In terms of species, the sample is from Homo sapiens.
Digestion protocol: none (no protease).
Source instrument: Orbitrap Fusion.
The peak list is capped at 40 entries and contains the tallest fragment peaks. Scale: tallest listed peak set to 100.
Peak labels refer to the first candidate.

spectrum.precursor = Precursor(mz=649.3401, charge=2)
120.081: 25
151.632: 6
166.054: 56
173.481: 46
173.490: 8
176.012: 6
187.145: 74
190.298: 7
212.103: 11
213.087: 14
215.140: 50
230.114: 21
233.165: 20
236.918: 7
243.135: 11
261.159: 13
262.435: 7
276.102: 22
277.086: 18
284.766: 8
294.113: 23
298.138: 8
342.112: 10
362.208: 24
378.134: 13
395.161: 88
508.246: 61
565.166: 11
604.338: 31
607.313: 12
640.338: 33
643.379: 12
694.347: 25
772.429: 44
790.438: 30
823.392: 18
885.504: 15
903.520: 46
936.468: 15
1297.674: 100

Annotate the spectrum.
imm F = 120.08; y1 = 166.05; a2 = 187.15; b2 = 215.14; y2-CH4SO = 230.11; int(LF-CO) = 233.17; int(LE) = 243.14; int(LF) = 261.16; y2-H2O = 276.10; y2-NH3 = 277.09; y2 = 294.11; b3 = 362.21; y3-NH3 = 378.13; y3 = 395.16; y4 = 508.25; b5 = 604.34; y5 = 607.31; parent-H2O++ = 640.34; y6 = 694.35; b7-H2O = 772.43; b7 = 790.44; y7 = 823.39; b8-H2O = 885.50; b8 = 903.52; y8 = 936.47; parent = 1297.67

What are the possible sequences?
1) TLFLESVITQM[Oxidation] (firm, 99%)

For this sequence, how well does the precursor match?
With a calculated m/z of 649.3390, the error comes to +1.6 ppm.

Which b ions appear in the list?
b2, b3, b5, b7 and b8.

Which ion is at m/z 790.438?
m/z 790.438 is b7: the first 7 residues (TLFLESV), charge 1+.

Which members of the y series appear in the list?
y1, y2, y3, y4, y5, y6, y7 and y8.